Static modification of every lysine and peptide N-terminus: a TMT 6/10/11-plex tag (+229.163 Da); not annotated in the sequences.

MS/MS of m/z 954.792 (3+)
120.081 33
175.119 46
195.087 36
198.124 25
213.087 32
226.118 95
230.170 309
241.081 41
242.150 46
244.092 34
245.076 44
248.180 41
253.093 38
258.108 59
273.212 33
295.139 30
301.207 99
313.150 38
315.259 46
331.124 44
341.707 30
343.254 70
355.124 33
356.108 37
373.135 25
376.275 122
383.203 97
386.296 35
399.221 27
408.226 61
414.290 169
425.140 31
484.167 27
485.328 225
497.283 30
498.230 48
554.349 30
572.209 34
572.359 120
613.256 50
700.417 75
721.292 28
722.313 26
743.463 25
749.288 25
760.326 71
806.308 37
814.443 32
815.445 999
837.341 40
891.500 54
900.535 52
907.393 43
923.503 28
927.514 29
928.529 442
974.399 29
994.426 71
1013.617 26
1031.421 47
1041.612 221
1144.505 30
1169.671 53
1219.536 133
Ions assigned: 383.203 (y4); 498.230 (y5 +D); 613.256 (y6 +D); 760.326 (y7 +F); 907.393 (y8 +F); 994.426 (y9 +S); 1219.536 (y11 +PQ); 301.207 (b1 +A); 414.290 (b2 +I); 485.328 (b3 +A); 572.359 (b4 +S); 700.417 (b5 +Q); 815.445 (b6 +D); 928.529 (b7 +L); 1041.612 (b8 +L); 1169.671 (b9 +Q); 554.349 (b4-H2O); 273.212 (a1); 386.296 (a2); 900.535 (a7); 1013.617 (a8); 195.087 (int. HG); 198.124 (int. PQ-CO); 226.118 (int. PQ); 242.150 (int. LQ); 244.092 (int. QD); 245.076 (int. ED); 253.093 (int. DH); 258.108 (int. QE); 295.139 (int. PQS-H2O); 313.150 (int. PQS); 331.124 (int. SQD); 355.124 (int. QED-H2O); 373.135 (int. QED); 425.140 (int. DDHG); 722.313 (int. PQSFFD); 120.081 (Imm-F); 230.170 (whole tag)
Peptide matches:
1. AIASQDLLQEDETPQSFFDDHGLG, probability 99%
Molecular formula: C122[13C]4H189N30[15N]O45
Theoretical neutral mass: 2861.3558 Da
Intensity explained: 79%
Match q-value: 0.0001
Taxon: Drosophila melanogaster
Order not fixed by the main ion series: E10-T13, P14-Q15, H21-G24

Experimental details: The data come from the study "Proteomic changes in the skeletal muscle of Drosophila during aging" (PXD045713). In terms of species, the sample is from Drosophila melanogaster. Sample details: run type: fraction series; strain: w1118; material: thorax (skeletal muscle), male; mixed conditions: age 1 week and 8 weeks; fraction: 6. Proteins were subjected to digestion with trypsin. Instrument: Orbitrap Fusion; fragmentation: HCD.